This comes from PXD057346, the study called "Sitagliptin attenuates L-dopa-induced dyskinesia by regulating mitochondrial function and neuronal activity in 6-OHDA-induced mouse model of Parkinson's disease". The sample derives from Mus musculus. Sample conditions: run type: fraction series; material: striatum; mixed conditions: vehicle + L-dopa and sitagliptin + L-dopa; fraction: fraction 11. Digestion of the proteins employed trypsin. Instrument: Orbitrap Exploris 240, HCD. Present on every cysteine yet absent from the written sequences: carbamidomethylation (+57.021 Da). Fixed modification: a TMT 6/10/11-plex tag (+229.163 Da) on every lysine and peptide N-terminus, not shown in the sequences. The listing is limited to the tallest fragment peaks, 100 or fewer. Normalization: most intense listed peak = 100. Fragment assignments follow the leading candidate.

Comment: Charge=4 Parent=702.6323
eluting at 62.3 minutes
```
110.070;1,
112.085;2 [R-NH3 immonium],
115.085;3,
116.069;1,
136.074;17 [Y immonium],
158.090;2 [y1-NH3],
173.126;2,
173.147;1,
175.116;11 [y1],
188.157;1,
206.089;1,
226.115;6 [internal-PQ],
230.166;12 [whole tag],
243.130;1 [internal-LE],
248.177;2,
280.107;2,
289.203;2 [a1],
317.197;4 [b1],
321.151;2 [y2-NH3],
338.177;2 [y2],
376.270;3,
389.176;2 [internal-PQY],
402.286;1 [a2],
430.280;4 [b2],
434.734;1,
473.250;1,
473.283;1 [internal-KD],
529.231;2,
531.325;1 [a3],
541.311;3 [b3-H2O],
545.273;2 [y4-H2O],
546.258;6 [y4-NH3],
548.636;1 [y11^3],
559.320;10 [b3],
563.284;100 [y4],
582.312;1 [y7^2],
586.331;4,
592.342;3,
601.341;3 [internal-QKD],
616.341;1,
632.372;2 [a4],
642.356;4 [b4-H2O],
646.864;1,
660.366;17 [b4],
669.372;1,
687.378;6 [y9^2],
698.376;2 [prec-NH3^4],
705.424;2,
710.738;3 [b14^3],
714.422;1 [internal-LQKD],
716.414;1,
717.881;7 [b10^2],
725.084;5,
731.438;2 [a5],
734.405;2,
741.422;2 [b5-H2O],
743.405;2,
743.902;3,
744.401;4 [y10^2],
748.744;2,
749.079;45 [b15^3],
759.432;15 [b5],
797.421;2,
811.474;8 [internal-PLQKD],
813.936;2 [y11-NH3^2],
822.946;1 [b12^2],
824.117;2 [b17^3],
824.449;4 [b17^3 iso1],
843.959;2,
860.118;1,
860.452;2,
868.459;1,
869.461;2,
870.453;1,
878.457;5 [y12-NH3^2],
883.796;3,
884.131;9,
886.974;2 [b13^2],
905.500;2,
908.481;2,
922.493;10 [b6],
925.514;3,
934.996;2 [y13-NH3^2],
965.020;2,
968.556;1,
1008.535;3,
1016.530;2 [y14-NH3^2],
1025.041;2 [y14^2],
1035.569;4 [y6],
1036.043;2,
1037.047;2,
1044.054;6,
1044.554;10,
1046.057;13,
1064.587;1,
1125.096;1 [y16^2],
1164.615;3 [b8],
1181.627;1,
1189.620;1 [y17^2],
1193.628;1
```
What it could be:
1) SLETVYLERNPLQKDPQYR, 99%
PTMs: only the fixed ones
Error: -13.6 ppm
Matched intensity: 74%
Backbone bonds with an ion: 15 of 18
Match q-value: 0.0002
Organism: Mus musculus
Precursor neutral mass: 2806.500 Da
Residues the ladder does not order: L7-E8, P11-L12, P16-Q17